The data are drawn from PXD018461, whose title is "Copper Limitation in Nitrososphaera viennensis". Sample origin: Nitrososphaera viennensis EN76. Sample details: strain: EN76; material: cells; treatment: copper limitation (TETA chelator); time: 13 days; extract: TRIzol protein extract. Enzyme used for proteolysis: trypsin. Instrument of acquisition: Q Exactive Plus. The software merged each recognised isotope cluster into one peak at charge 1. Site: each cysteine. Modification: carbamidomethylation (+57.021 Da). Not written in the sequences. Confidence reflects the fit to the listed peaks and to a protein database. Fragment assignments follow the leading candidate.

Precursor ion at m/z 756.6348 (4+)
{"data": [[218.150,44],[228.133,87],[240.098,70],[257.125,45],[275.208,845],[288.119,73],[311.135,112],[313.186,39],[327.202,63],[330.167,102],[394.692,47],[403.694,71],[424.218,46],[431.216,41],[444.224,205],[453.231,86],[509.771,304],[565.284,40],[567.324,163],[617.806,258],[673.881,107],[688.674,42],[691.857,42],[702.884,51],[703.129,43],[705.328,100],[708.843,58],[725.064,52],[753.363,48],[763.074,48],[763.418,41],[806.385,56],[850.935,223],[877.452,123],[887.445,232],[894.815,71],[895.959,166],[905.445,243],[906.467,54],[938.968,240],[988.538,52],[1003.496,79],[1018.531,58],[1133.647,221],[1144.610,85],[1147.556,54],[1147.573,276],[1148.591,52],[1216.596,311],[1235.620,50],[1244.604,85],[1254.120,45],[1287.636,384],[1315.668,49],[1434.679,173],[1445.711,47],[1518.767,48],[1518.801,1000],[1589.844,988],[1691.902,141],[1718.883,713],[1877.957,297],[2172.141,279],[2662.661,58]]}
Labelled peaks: {"228.133": "internal-NL", "275.208": "y2", "288.119": "internal-ESA", "330.167": "b3", "394.692": "b7-18^2", "403.694": "b7^2", "431.216": "b4", "444.224": "b8-18^2", "453.231": "b8^2", "509.771": "b9^2", "565.284": "b10-18^2", "567.324": "y10^2", "617.806": "b11^2", "673.881": "y12^2", "705.328": "b6", "708.843": "b13-18^2", "753.363": "b14^2", "806.385": "b7", "850.935": "y16-18^2", "877.452": "a8", "887.445": "b8-18", "905.445": "b8", "938.968": "y18^2", "1003.496": "y19^2", "1018.531": "b9", "1133.647": "y10", "1147.573": "b10", "1216.596": "b11-18", "1287.636": "b12-18", "1434.679": "b13", "1518.801": "y14", "1589.844": "y15", "1718.883": "y16"}
Top hit: SIETHHTVLESAEAGDNVGFNLRGVDKK
Estimated confidence: near certain, 99%
Mods: none | Elemental formula: C129H207N39O45 | Calculated mass: 3022.5108 Da | From protein: Elongation factor 1-alpha (ef1a, A0A060HQ54) | Position in protein: 279-306 | Order taken from the database: S1-E3, G15-D16, N17-V18, G19-D26